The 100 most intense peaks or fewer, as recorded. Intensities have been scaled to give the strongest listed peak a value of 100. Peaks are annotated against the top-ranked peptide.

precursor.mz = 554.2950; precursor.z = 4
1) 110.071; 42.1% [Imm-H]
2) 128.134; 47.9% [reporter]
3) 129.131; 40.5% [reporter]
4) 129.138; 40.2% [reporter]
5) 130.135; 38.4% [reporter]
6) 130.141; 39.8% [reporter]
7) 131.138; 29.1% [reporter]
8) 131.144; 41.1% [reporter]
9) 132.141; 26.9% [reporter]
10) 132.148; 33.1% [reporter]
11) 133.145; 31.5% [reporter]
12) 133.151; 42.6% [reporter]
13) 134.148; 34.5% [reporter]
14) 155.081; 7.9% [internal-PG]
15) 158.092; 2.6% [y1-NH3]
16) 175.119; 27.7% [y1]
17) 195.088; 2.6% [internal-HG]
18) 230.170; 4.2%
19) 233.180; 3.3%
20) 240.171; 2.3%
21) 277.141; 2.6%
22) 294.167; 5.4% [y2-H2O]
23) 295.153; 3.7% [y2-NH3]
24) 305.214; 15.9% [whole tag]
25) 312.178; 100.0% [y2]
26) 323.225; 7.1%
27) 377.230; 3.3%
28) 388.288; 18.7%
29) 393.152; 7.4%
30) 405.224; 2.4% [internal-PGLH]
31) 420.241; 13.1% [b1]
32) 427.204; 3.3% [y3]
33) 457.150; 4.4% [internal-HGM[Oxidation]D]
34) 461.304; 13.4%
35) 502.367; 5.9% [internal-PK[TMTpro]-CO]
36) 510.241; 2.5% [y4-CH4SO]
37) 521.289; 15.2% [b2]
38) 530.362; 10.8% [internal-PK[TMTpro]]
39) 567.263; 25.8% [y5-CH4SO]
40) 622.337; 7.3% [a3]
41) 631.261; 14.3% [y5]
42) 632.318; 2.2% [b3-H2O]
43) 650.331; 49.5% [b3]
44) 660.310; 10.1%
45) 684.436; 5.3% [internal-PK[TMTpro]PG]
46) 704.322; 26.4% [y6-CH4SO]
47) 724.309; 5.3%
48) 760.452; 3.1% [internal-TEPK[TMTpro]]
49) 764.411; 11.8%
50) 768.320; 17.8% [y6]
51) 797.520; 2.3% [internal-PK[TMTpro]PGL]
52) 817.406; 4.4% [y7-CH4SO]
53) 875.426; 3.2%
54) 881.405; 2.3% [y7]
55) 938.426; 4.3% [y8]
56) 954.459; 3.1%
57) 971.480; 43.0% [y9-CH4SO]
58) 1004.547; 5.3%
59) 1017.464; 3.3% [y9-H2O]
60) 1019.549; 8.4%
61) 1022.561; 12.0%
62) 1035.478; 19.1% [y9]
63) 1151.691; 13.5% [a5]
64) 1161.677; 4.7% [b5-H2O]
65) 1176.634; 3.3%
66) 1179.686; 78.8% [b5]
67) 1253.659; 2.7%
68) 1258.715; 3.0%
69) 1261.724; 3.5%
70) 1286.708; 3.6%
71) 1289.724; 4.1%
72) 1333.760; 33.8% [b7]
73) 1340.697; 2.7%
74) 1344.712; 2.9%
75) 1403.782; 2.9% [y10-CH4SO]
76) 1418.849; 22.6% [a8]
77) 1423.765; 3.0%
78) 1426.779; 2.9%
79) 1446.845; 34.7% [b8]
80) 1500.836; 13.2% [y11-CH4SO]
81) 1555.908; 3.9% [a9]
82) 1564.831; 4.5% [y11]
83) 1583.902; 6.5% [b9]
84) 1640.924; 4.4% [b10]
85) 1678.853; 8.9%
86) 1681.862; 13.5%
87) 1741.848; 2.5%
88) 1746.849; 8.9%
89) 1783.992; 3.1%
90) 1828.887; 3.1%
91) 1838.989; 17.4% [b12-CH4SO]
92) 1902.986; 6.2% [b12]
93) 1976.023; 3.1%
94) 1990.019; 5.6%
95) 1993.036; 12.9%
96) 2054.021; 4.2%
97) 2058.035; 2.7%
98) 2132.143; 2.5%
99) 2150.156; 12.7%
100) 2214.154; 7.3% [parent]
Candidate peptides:
* [TMTpro]-DTEPK[TMTpro]PGLHGM[Oxidation]DHR (99%)
Mods: a TMTpro tag on the N-terminus, a TMTpro tag on K5 and oxidation on M11
Chemical formula: C82[13C]14H154N24[15N]4O29S
Calculated mass: 2213.1508 Da
Error: +0.0 ppm
Intensity explained: 83%
From protein: IQ motif and SEC7 domain-containing protein 1 (Iqsec1, A0A0G2JUG7)
Residues: 277-290
Organism: Rattus norvegicus
Neutral mass: 2213.151 Da
Residues the ladder does not order: P4-K5

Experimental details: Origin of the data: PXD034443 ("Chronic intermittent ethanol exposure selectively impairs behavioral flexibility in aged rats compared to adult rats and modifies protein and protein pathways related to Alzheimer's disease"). Taxonomy: Rattus norvegicus. Experimental condition: material: hippocampus; time: aged (70 weeks old at start); tmt mix: ethanol gavage and water gavage rats; fraction: 19. Protease: trypsin. Acquisition instrument: Q Exactive HF.